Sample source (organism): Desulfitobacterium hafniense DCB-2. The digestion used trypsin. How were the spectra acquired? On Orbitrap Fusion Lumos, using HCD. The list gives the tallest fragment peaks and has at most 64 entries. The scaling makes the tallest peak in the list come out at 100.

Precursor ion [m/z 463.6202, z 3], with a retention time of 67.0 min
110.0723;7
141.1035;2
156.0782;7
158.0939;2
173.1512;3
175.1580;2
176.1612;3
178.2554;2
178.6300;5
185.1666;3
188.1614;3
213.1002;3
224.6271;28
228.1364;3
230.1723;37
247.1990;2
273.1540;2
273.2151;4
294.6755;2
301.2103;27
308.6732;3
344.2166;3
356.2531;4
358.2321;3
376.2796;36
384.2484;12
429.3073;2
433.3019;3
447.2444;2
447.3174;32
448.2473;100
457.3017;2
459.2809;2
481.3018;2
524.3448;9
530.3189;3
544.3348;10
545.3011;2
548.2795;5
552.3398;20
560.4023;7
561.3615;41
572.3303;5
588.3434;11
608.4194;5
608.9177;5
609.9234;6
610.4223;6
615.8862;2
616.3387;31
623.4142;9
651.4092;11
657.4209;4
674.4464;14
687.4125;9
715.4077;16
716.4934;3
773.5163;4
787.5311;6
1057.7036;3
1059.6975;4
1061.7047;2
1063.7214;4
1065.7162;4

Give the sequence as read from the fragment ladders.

For precursor m/z 463.6202 and charge 3+: neutral mass 1387.839 Da.

y series, read from the C-terminus, beginning at water plus a proton (19.018):
y1 376.2796: +357.2618 = K(+229.16)
y2 447.3174: +71.0378 = A
y3 561.3615: +114.0441 = N
y4 674.4464: +113.0849 = L/I
y5 773.5163: +99.0699 = V
Mass difference, last y ion to MH+: 615.33 = a stretch of undetermined residues

From a start of one proton (1.007), the b ions read from the N-terminal end:
b1 301.2103: +300.2030 = A with the terminal +229.16
b2 448.2473: +147.0370 = M(+15.99)
b3 545.3011: +97.0538 = P
b4 616.3387: +71.0376 = A
b5 715.4077: +99.0690 = V

[TMT6plex]-AM[Oxidation]PAVINAK[TMT6plex], calculated mass 1387.826 Da, is the peptide that was matched. The steps do not tell L from I, so the letters chosen there are not shown by the ladders.

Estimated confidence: 0.99
Ions assigned: {"448.2473": "b(2)", "561.3615": "y(3)", "230.1723": "whole tag", "376.2796": "y(1)", "447.3174": "y(2)", "616.3387": "b(4)", "301.2103": "b(1)", "552.3398": "b(4)-CH4SO", "715.4077": "b(5)", "674.4464": "y(4)", "384.2484": "b(2)-CH4SO", "588.3434": "a(4)", "651.4092": "b(5)-CH4SO", "544.3348": "y(3)-NH3", "687.4125": "a(5)", "773.5163": "y(5)", "273.2151": "a(1)", "657.4209": "y(4)-NH3", "228.1364": "internal IN", "481.3018": "b(3)-CH4SO", "545.3011": "b(3)", "429.3073": "y(2)-H2O"}